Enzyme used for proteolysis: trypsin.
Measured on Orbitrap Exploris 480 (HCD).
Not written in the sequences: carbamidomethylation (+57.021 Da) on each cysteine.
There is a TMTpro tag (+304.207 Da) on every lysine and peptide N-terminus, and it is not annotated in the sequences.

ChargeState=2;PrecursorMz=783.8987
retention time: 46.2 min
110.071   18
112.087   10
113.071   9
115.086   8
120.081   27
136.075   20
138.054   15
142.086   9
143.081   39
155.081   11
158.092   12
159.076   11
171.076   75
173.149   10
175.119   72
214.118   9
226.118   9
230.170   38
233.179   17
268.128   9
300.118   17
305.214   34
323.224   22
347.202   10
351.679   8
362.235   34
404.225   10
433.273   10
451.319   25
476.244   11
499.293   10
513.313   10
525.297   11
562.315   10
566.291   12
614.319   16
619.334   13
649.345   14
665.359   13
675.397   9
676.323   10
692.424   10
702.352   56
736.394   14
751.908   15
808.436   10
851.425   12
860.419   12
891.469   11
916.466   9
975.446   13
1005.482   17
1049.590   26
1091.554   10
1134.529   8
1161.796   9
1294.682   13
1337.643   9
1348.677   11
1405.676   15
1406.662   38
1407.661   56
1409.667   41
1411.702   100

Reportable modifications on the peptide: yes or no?
Yes, it carries deamidation on Q8.

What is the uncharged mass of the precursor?
1565.783 Da, found by subtracting 1.00728 from the m/z and multiplying the difference by 2.

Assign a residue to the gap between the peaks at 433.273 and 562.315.
Here the gap is 129.042, a match for glutamate (E) with its residue mass of 129.043.

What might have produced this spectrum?
#1 QELSEAEQ[Deamidated]ATR, almost certain, 99%

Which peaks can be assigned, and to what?
112.09 [imm R-NH3] | 158.09 [y1-NH3+] | 175.12 [y1+] | 305.21 [whole tag] | 347.20 [y3+] | 433.27 [b1+] | 476.24 [y4+] | 562.32 [b2+] | 675.40 [b3+] | 676.32 [y6+] | 891.47 [b5+] | 1005.48 [y9+] | 1091.55 [b7+] | 1134.53 [y10+]

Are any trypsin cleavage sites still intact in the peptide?
Count: 0.

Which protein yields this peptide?
Complement C3 (C3, P01024), residues 429 to 439.